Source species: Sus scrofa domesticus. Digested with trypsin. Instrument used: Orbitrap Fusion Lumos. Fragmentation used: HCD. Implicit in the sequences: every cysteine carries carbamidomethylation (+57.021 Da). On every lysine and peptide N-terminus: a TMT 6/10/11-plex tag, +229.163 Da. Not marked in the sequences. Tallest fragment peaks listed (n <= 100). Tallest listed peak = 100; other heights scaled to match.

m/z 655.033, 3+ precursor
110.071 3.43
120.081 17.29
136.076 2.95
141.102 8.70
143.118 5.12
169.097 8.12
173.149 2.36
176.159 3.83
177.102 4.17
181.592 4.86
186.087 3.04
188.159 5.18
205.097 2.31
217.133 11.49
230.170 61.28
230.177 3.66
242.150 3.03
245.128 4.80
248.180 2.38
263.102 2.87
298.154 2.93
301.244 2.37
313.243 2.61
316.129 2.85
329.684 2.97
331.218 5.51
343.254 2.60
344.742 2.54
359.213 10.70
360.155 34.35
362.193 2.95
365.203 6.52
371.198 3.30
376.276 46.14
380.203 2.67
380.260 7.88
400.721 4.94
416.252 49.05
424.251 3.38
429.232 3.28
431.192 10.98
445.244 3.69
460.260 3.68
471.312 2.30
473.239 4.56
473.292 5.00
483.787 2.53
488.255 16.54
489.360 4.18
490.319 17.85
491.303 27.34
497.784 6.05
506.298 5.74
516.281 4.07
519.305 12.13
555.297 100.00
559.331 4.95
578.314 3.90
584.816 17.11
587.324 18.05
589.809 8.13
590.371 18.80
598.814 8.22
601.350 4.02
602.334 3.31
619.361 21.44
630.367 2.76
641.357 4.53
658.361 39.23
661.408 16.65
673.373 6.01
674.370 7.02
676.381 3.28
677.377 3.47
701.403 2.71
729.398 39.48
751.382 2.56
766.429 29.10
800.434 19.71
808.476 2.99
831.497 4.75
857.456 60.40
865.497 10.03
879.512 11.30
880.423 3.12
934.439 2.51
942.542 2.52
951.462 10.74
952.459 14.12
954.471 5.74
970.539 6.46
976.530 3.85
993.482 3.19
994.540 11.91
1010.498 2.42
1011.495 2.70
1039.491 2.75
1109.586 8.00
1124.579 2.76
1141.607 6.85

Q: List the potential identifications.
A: {"EEVAAAGLQGFAVDK": "99%"}

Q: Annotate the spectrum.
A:
| m/z | ion |
|---|---|
| 120.081 | Imm-F |
| 230.170 | tag ion |
| 242.150 | VAA internal |
| 331.218 | a1 |
| 359.213 | b1 |
| 376.276 | y1 |
| 424.251 | y6-H2O^2 |
| 460.260 | a2 |
| 473.292 | y2-H2O |
| 488.255 | b2 |
| 491.303 | y2 |
| 559.331 | a3 |
| 587.324 | b3 |
| 590.371 | y3 |
| 630.367 | a4 |
| 658.361 | b4 |
| 661.408 | y4 |
| 701.403 | a5 |
| 729.398 | b5 |
| 800.434 | b6 |
| 808.476 | y5 |
| 857.456 | b7 |
| 865.497 | y6 |
| 942.542 | a8 |
| 970.539 | b8 |
| 976.530 | y7-NH3 |

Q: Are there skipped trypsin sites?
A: Missed sites: 0.